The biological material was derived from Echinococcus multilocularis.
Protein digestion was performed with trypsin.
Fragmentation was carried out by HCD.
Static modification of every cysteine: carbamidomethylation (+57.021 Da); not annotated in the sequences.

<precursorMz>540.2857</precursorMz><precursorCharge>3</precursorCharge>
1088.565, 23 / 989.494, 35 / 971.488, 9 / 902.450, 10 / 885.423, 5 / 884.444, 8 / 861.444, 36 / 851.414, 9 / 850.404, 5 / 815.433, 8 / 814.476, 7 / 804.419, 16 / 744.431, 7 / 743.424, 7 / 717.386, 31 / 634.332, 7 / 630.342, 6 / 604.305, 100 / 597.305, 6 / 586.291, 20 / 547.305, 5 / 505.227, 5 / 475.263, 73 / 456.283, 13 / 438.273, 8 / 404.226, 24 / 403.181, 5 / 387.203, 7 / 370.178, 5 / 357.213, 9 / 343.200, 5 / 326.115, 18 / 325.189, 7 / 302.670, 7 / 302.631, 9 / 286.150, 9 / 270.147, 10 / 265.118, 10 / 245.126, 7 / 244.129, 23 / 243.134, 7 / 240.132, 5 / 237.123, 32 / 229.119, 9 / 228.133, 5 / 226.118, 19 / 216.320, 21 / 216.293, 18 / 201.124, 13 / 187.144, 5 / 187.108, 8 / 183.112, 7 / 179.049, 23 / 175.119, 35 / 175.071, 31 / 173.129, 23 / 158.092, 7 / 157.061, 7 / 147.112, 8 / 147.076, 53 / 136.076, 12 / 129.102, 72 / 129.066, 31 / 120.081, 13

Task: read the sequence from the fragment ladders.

The precursor appears at m/z 540.2857 with charge 3+; its neutral mass is 1617.835 Da.

y ladder, read from the C-terminal end, beginning with water plus a proton (19.018):
y1 175.119: +156.101 = R
y3 404.226: +229.107 = a gap, perhaps Q + T
y4 475.263: +71.037 = A
y5 604.305: +129.042 = E
y6 717.386: +113.081 = L/I
y7 804.419: +87.033 = S
y8 861.444: +57.025 = G
y9 989.494: +128.050 = Q
y10 1088.565: +99.071 = V
Between the last y ion and the whole peptide (MH+): 530.28 = unidentified residues

b ladder, read from the N-terminal end, beginning with a proton (1.007):
b2 175.071: +174.064 = a mass that would fit S + S
b4 403.181: +228.110 = a gap, perhaps D + L/I, or E + V, or M + P
b6 630.342: +227.161 = a gap, perhaps K + V
b8 815.433: +185.091 = a gap, perhaps A + N, or G + Q
b9 902.450: +87.017 = S

Across the two ladders, b 403.181 to the complement of y 1088.565: 128.10 = K

These singly charged ions give only part of the sequence: {174.064}{228.110}KVQGSLEA{229.107}R. I and L are not distinguished.

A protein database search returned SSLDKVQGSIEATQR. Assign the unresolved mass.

174.064 = SS (calculated 174.064)
228.110 = LD (calculated 228.111)
229.107 = TQ (calculated 229.106)
The peptide's calculated mass is 1617.832 Da.

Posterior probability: 99%
Fragment ions:
m/z 604.305: y5
m/z 475.263: y4
m/z 147.076: a2
m/z 861.444: y8
m/z 989.494: y9
m/z 175.119: y1
m/z 717.386: y6
m/z 175.071: b2
m/z 404.226: y3
m/z 173.129: internal SL-CO
m/z 1088.565: y10
m/z 244.129: internal DK
m/z 586.291: y5-H2O
m/z 804.419: y7
m/z 456.283: internal LDKV
m/z 201.124: internal SL
m/z 270.147: b3-H2O
m/z 902.450: b9
m/z 229.119: internal LD
m/z 286.150: y2-NH3
m/z 971.488: y9-H2O
m/z 357.213: internal LDK
m/z 815.433: b8
m/z 884.444: b9-H2O
m/z 158.092: y1-NH3
m/z 387.203: y3-NH3
m/z 183.112: internal SL-H2O
m/z 243.134: internal IE
m/z 157.061: b2-H2O
m/z 630.342: b6
m/z 343.200: internal DKV
m/z 403.181: b4
m/z 228.133: internal VQ
m/z 885.423: b9-NH3